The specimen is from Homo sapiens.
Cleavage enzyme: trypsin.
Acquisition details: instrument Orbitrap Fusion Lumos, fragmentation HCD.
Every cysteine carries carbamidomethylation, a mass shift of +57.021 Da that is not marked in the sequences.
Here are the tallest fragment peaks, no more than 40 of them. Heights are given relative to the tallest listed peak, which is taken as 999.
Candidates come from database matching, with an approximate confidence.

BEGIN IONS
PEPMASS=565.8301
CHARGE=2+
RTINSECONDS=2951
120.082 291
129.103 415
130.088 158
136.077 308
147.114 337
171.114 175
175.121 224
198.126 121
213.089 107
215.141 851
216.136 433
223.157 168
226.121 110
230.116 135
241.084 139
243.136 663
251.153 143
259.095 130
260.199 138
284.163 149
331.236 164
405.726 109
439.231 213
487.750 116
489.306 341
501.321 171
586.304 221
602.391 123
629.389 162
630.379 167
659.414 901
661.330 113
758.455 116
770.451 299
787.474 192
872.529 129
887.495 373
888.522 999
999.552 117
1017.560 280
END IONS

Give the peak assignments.
147.114 y1 | 260.199 y2 | 331.236 y3 | 489.306 y5 | 602.391 y6 | 659.414 y7 | 787.474 y8 | 888.522 y9 | 1017.560 y10 | 243.136 b2 | 129.103 y1-H2O | 130.088 y1-NH3 | 770.451 y8-NH3 | 999.552 y10-H2O | 215.141 a2 | 171.114 int. GL | 230.116 int. TQ

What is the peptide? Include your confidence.
LQ[Deamidated]TQGLGTALK, probability 99%

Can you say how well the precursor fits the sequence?
With a calculated m/z of 565.8244, the error comes to +10.0 ppm.